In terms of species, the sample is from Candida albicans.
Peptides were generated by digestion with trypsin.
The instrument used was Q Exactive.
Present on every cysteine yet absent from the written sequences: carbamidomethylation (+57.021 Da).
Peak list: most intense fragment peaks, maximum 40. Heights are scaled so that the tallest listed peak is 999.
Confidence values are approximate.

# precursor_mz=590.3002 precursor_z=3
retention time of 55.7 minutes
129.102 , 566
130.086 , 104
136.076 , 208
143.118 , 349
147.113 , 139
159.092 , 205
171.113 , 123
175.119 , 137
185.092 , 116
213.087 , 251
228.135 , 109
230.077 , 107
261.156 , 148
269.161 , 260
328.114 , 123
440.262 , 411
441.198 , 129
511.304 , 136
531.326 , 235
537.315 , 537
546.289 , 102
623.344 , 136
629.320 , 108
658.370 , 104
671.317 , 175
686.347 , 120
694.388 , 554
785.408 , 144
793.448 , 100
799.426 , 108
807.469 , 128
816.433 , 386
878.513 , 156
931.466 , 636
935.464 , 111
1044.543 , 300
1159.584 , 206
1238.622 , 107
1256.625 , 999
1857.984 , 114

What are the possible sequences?
1) GLINDPDIDGTFHINK - secure

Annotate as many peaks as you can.
y1	147.113
y2	261.156
y4	511.304
y5	658.370
y7	816.433
y8	931.466
y9	1044.543
y10	1159.584
y11	1256.625
b2	171.113
y1-H2O	129.102
y1-NH3	130.086
y11-H2O	1238.622
b9-H2O	935.464
a2	143.118
internal DP-CO	185.092
internal DP	213.087
internal IN	228.135
internal ND	230.077
internal DPD	328.114
internal DPDI	441.198

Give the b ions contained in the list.
b2.

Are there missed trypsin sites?
None.

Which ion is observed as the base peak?
At m/z 1256.625: y11, corresponding to the last 11 residues (PDIDGTFHINK), charge 1+.

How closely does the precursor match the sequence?
The theoretical value, m/z 590.3003, yields a relative error of -0.2 ppm.